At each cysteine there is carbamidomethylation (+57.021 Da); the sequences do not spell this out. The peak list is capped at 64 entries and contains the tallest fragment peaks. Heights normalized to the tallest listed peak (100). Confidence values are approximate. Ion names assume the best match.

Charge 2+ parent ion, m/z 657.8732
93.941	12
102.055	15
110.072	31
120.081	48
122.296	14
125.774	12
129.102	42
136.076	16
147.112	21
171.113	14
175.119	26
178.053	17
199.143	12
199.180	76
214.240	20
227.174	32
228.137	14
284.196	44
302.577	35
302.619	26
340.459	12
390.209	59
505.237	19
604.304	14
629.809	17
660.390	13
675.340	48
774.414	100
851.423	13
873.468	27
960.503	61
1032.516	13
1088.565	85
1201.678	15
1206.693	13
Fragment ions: y1 at 175.119 | y4 at 390.209 | y5 at 505.237 | y6 at 604.304 | y7 at 675.340 | y8 at 774.414 | y9 at 873.468 | y10 at 960.503 | y12 at 1088.565 | b2 at 227.174 | b3 at 284.196 | a2 at 199.180 | internal LG at 171.113 | internal VV at 199.143
Candidate: LLGASVVAVDAGSR
Match confidence: very strong
Competing matches: none
PTMs: none; Elemental formula: C56H99N17O19; Matched intensity: 60%; Bond coverage: 10 of 13; Taxon: Aspergillus brasiliensis; Measured neutral mass: 1313.732 Da; Order taken from the database: A11-S13

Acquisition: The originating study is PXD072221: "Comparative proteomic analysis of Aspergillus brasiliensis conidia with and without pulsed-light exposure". The sample was taken from Aspergillus brasiliensis CBS 101740. Sample details: strain: CBS 101740; material: conidia; treatment: untreated control; dose: 0 J/cm2. The proteins underwent trypsin digestion. The instrument was Q Exactive HF.